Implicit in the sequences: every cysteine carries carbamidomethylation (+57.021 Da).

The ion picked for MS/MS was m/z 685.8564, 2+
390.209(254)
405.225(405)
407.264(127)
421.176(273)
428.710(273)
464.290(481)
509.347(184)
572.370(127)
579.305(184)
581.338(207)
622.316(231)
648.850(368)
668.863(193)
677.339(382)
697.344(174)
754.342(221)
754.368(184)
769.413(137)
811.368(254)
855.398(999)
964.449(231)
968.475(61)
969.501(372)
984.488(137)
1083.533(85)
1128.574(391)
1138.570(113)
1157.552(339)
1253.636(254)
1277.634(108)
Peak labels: 407.264 -> y_3 +FIK, 464.290 -> y_4 +G, 579.305 -> y_5 +D, 1128.574 -> y_10, 390.209 -> b_3 +KNF, 964.449 -> b_9, 677.339 -> prec-NH3 2+
Peptide matches:
1. KNFGPFTDGFIK (high)
Precursor mass error: -3.5 ppm
Matched intensity: 26%
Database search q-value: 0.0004
Stretches of unproven order: K1-N2, G4-T7, F10-K12

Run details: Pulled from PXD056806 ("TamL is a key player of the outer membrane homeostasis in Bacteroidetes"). The specimen is from Flavobacterium johnsoniae. Sample details: medium: CYE medium. Enzyme used for proteolysis: trypsin. Data were collected on timsTOF Pro.